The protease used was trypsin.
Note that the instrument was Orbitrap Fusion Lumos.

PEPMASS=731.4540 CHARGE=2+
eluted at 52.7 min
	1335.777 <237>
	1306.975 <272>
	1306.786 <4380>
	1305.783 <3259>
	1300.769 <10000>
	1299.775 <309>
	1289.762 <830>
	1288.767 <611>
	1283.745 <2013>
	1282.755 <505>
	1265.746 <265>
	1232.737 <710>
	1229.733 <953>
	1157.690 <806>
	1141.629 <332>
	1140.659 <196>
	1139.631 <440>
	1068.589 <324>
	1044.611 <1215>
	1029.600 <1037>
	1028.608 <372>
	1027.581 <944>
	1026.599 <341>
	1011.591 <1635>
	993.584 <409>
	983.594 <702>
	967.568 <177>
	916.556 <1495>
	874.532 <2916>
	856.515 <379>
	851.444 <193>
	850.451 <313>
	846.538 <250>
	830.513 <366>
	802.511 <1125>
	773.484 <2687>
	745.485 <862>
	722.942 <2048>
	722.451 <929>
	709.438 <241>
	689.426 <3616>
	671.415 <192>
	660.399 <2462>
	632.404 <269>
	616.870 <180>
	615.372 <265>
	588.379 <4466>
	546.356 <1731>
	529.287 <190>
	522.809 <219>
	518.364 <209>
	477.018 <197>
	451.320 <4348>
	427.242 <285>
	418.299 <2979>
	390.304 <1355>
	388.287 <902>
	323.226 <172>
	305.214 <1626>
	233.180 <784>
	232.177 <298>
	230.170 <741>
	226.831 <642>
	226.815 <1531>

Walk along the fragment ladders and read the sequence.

Neutral precursor mass: 1460.893 Da, from m/z 731.4540 at charge 2+.

The y ions, taken from the C-terminus, build up from water plus a proton (19.018):
y1 451.320: +432.302 = K(+304.21)
y2 588.379: +137.059 = H
y3 689.426: +101.047 = T
y4 802.511: +113.085 = L/I
y5 916.556: +114.045 = N
y6 1044.611: +128.055 = Q
Delta (MH+ - last y): 417.29 = L/I with the terminal +304.21

Start at 1.007 (a proton) and follow the b series from the N-terminus:
b1 418.299: +417.292 = L/I with the terminal +304.21
b2 546.356: +128.057 = Q
b3 660.399: +114.043 = N
b4 773.484: +113.085 = L/I
b5 874.532: +101.048 = T
b6 1011.591: +137.059 = H
From the last b ion to the whole peptide (MH+, less water): 432.30 = K(+304.21)

Peptide match (+304.21)-LQNLTHK(+304.21); calc. mass 1460.896 Da. The mass differences alone cannot distinguish L from I.

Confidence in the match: 99%
Fragment assignments:
| m/z | ion |
|---|---|
| 588.379 | y2 |
| 451.320 | y1 |
| 689.426 | y3 |
| 418.299 | b1 |
| 874.532 | b5 |
| 773.484 | b4 |
| 660.399 | b3 |
| 722.942 | precursor-NH3++ |
| 546.356 | b2 |
| 1011.591 | b6 |
| 305.214 | tag ion |
| 916.556 | y5 |
| 390.304 | a1 |
| 1044.611 | y6 |
| 802.511 | y4 |
| 1027.581 | y6-NH3 |
| 722.451 | precursor-H2O++ |
| 745.485 | a4 |
| 983.594 | a6 |
| 993.584 | b6-H2O |
| 856.515 | b5-H2O |
| 1026.599 | y6-H2O |
| 632.404 | a3 |
| 846.538 | a5 |
| 522.809 | y6++ |
| 518.364 | a2 |
| 671.415 | y3-H2O |